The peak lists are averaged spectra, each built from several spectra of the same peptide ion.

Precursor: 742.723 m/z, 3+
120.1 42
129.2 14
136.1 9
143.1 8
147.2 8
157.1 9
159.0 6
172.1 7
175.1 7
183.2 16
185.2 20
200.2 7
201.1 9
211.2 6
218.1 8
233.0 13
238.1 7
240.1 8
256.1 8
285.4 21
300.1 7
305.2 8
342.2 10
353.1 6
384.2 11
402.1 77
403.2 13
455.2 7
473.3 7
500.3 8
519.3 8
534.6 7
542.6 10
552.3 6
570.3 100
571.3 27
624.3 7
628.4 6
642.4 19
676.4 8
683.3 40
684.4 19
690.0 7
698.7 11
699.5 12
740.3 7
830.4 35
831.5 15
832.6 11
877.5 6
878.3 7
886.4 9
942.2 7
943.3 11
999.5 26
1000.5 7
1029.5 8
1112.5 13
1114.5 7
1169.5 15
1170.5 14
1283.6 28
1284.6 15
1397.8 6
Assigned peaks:
570.3 → y(6)
402.1 → y(4)
120.1 → immonium F
683.3 → b(6) or y(7)
830.4 → y(8)
1283.6 → b(13)
571.3 → y(6) iso1
999.5 → b(10)
185.2 → b(2)
642.4 → b(13)^2
831.5 → y(8) iso1
1284.6 → b(13) iso1
1169.5 → b(12)
1170.5 → b(12) iso1
403.2 → y(4) iso1
1112.5 → b(11)
384.2 → y(4)-H2O
342.2 → b(6)^2 or y(7)^2
157.1 → a(2)
201.1 → y(2)-NH3
147.2 → y(1)
218.1 → y(2)
305.2 → y(3)
500.3 → b(10)^2
740.3 → b(7)
473.3 → y(5)
1000.5 → b(10) iso1
455.2 → y(5)-H2O
1114.5 → y(11)
300.1 → b(3)
200.2 → y(2)-H2O
690.0 → b(14)-H2O^2
877.5 → b(17)^2
552.3 → y(6)-H2O
Suggested sequence: IADFVHGSDGIGNLFLPAPSAK
Estimated confidence: 0.99
Calculated mass: 2225.1481 Da; Bond coverage: 14 of 21; Order not fixed by the main ion series: I1-A2, F4-G7, S8-G10, F15-L16

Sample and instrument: Taxonomy: Zea mays. The method of fragmentation was HCD. Fragment tolerance: 0.5 m/z.